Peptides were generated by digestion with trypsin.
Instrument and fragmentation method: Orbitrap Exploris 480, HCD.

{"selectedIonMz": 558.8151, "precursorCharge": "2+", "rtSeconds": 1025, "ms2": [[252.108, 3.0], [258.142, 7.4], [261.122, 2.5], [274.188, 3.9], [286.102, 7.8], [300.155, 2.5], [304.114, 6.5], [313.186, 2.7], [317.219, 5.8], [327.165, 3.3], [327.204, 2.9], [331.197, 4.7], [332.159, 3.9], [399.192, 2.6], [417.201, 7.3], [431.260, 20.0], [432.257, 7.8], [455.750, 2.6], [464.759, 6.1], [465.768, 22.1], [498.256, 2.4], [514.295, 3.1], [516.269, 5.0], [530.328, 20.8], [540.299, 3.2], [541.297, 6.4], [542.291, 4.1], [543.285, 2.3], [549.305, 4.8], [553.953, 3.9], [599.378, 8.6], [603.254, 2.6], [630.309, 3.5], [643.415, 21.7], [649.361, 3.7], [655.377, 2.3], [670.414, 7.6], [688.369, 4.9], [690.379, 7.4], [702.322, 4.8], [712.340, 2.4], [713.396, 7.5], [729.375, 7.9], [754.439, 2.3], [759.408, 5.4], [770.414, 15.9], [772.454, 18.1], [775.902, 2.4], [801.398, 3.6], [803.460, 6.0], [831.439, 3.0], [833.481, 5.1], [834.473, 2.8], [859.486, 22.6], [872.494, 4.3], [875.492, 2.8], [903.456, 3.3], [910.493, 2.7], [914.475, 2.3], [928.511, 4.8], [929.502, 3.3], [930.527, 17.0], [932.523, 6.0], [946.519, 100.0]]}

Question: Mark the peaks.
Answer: 317.219: y(3) | 431.260: y(4) | 530.328: y(5) | 643.415: y(6) | 772.454: y(7) | 859.486: y(8) | 946.519: y(9) | 258.142: b(3) | 754.439: y(7)-H2O | 928.511: y(9)-H2O | 464.759: y(9)-H2O++ | 514.295: y(10)-H2O++ | 327.165: b(4)-H2O | 286.102: int(SSE-H2O) | 304.114: int(SSE) | 313.186: int(VNV) | 327.204: int(LVN)

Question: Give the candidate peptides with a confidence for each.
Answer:
1. AVSSELVNVAK (0.99)
Probable second peptide in the scan: DKAC[Carbamidomethyl]QVVLAQQAVSR/3 at m/z 558.29, with 432.257: y(4) | 603.254: b(5) | 688.369: y(6) | 702.322: b(6) | 759.408: y(7) | 872.494: y(8) | 914.475: b(8)